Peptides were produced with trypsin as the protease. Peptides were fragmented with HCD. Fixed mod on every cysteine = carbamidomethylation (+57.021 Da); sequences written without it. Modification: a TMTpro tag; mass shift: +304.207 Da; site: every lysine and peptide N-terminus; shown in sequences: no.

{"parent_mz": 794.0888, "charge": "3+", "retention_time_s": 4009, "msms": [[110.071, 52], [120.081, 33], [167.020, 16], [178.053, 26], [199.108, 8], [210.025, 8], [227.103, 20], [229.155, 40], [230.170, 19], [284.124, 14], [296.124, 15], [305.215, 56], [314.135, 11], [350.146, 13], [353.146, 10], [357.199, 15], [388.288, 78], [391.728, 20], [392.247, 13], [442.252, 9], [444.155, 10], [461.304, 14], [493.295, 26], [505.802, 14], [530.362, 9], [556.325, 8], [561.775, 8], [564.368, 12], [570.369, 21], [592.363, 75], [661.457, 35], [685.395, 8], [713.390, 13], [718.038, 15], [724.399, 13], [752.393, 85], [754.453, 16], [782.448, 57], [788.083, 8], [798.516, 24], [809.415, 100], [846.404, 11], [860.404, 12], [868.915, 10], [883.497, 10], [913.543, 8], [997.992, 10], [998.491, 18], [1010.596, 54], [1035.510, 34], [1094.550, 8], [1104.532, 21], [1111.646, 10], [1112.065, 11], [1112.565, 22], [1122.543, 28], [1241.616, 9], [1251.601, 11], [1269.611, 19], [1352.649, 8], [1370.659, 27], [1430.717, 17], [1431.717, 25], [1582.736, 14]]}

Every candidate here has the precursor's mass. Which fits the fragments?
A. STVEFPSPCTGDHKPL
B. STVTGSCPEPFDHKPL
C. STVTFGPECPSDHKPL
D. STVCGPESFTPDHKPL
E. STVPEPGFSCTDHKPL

Answer: D
For the b and y ions, the match counts are 9 for A, 10 for B, 9 for C, 19 for D and 9 for E.

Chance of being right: 99%
Fragment assignments:
| m/z | ion |
|---|---|
| 229.155 | y(2)+ |
| 661.457 | y(3)+ |
| 798.516 | y(4)+ |
| 913.543 | y(5)+ |
| 1010.596 | y(6)+ |
| 505.802 | y(6)++ |
| 1111.646 | y(7)+ |
| 556.325 | y(7)++ |
| 392.247 | b(1)+ |
| 493.295 | b(2)+ |
| 592.363 | b(3)+ |
| 752.393 | b(4)+ |
| 809.415 | b(5)+ |
| 1035.510 | b(7)+ |
| 1122.543 | b(8)+ |
| 1269.611 | b(9)+ |
| 1370.659 | b(10)+ |
| 1582.736 | b(12)+ |
| 860.404 | b(13)++ |
| 1104.532 | b(8)-H2O+ |
| 1251.601 | b(9)-H2O+ |
| 1352.649 | b(10)-H2O+ |
| 564.368 | a(3)+ |
| 724.399 | a(4)+ |
| 1094.550 | a(8)+ |
| 1241.616 | a(9)+ |
| 788.083 | p-H2O+++ |
| 199.108 | internal TP |
| 227.103 | internal PE |
| 284.124 | internal GPE |
| 296.124 | internal PES-H2O |
| 314.135 | internal PES |
| 350.146 | internal PDH |
| 444.155 | internal CGPE |
| 530.362 | internal KP |
| 570.369 | internal HK |
| 685.395 | internal DHK |
| 782.448 | internal PDHK |
| 110.071 | H immonium |
| 120.081 | F immonium |
| 305.215 | intact tag |